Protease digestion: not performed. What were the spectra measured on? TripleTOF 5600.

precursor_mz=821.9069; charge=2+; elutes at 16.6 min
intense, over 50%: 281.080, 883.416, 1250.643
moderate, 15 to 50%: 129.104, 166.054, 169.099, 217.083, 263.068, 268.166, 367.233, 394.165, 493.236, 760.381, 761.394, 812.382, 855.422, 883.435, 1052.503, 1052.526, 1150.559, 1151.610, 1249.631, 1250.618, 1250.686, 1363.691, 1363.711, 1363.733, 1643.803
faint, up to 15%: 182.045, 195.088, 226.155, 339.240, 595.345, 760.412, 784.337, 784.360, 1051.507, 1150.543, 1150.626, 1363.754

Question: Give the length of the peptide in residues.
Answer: The peptide has 16 residues.

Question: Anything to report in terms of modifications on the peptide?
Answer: Yes. Modification list: oxidation on M16.

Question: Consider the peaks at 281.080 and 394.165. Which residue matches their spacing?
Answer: Gap of 113.085 observed, consistent with residue mass 113.084 for leucine or isoleucine (L/I).

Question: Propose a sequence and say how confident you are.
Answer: APKGDEEGVPAVVIDM[+15.9949] - almost certain

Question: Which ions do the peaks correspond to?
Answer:
166.05,y1
281.08,y2
394.17,y3
493.24,y4
760.38,y7
169.10,b2
784.34,b8
883.42,b9
1051.51,b11
1150.56,b12
1249.63,b13
217.08,y2-64
263.07,y2-18
855.42,a9
226.16,int PK
268.17,int VPA
367.23,int VPAV
595.35,int PAVVID